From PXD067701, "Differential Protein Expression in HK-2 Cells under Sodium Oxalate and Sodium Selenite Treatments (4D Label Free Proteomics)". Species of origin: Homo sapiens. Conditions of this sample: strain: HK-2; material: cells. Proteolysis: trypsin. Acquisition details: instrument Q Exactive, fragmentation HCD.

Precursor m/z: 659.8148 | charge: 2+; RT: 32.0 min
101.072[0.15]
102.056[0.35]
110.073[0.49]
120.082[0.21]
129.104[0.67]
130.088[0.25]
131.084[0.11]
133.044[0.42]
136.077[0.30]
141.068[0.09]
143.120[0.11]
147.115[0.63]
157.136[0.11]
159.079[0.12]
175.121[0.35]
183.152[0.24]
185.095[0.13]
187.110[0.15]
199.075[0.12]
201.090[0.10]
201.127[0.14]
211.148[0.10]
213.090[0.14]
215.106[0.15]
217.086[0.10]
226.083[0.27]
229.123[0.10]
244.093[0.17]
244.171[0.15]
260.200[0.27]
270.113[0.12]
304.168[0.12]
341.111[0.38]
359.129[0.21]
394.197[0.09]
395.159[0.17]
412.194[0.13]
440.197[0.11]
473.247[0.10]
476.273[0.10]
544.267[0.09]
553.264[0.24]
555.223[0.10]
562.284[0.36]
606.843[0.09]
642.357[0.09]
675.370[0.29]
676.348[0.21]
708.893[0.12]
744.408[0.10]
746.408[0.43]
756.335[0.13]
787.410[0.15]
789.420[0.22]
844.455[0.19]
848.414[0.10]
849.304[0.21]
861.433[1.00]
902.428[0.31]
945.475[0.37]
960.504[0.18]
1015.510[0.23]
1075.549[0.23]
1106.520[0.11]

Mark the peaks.
ion	m/z
y1+ +R	175.121
y4+ +C[+57.0215]NL	562.284
y5+ +L	675.370
y6+ +A	746.408
y7+ +D	861.433
y8+ +V	960.504
b2+ +EN	244.093
b3+ +D	359.129
b2-H2O+	226.083
b3-H2O+	341.111
a1+	102.056
Imm-C(cam)	133.044

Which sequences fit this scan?
ENDVDALC[+57.0215]NLR
Confidence: 99%

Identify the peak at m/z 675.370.
m/z 675.370 = y5+; the last 5 residues (LCNLR), charge 1+.

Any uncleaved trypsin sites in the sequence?
It has none.

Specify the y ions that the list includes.
y1, y4, y5, y6, y7 and y8.